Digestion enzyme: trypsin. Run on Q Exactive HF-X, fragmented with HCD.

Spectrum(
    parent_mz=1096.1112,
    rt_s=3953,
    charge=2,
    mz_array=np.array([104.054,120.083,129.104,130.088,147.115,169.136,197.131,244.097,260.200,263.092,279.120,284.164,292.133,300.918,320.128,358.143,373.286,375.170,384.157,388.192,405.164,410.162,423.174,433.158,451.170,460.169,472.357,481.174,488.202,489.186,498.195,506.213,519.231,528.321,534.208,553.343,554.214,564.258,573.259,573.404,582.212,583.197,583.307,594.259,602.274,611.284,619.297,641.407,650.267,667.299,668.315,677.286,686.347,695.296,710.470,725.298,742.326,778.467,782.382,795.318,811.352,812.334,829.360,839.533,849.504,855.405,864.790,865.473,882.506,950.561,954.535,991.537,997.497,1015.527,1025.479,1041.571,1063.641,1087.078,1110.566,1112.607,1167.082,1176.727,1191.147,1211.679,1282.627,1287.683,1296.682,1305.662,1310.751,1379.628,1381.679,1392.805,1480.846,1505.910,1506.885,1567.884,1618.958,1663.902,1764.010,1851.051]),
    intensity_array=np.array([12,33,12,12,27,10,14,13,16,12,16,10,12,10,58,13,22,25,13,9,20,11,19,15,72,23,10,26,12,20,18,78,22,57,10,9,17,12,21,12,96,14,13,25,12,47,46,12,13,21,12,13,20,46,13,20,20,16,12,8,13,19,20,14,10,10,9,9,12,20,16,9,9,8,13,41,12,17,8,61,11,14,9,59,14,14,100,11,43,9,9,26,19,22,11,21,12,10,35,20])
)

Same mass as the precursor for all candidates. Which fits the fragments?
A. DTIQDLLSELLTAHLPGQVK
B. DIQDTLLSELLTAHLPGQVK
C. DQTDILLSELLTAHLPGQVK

Option C: DQTDILLSELLTAHLPGQVK. Counting the matched b and y ions gives 12 for A, 12 for B and 14 for C.

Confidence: 90%
Ions assigned: 129.10 is y1-H2O, 130.09 is y1-NH3, 147.12 is y1, 244.10 is b2, 460.17 is b4, 528.32 is y5, 573.26 is b5, 641.41 is y6, 686.35 is b6, 778.47 is y7, 849.50 is y8, 950.56 is y9, 997.50 is b9-H2O, 1063.64 is y10, 1176.73 is y11, 1392.81 is y13, 1618.96 is y15, 1663.90 is b15